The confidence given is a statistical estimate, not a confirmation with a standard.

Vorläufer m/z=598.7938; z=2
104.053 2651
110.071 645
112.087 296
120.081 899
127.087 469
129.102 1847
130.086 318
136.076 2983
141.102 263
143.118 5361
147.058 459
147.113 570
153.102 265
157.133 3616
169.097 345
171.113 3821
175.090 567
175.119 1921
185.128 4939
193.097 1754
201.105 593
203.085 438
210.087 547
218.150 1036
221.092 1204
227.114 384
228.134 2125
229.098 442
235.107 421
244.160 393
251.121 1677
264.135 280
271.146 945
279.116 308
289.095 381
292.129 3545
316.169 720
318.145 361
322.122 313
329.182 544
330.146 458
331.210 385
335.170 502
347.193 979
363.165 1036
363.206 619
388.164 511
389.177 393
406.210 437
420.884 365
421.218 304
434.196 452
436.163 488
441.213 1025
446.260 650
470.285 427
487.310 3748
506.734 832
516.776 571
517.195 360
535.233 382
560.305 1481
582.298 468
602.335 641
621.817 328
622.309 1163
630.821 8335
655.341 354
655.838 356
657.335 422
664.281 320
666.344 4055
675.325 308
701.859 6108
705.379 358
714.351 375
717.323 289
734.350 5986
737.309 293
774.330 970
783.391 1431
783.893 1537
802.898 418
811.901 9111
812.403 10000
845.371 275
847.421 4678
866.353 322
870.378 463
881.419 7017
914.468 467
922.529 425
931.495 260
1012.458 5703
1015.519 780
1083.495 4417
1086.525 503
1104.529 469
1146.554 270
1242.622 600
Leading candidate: IAMFC(pam)NVEAK (probable, 90%)
Elemental formula: C52H85N13O15S2
Theoretical neutral mass: 1195.5730 Da
Explained intensity: 32%
Backbone bonds with an ion: 9 of 9
From protein: CTP synthase (pyrG, B2ULX0)
Location: 224-233
Species: Akkermansia muciniphila
Observed mass: 1195.573 Da
Residues whose order the peaks leave open: none
What each peak is:
104.053: imm M
120.081: imm F
129.102: y1-H2O
130.086: y1-NH3
147.113: y1
157.133: a2
185.128: b2
218.150: y2
316.169: b3
329.182: y3-H2O
347.193: y3
388.164: int(C(pam)NV)
436.163: int(FC(pam)N)
441.213: y7++
446.260: y4
506.734: y8++
535.233: int(FC(pam)NV)
560.305: y5
717.323: y6-NH3
734.350: y6
881.419: y7
1012.458: y8
1083.495: y9

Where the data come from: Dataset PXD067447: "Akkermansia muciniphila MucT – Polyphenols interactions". Organism(s): Akkermansia muciniphila ATCC BAA-835. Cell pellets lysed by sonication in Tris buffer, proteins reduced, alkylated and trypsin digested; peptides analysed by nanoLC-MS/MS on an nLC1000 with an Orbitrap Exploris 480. Experimental condition: strain: MucT (ATCC BAA-835); material: cells; medium: basal medium; treatment: vehicle control; time: 12 h. Enzymatic digestion was performed using trypsin. MS/MS on Orbitrap Exploris 480, fragmentation by HCD.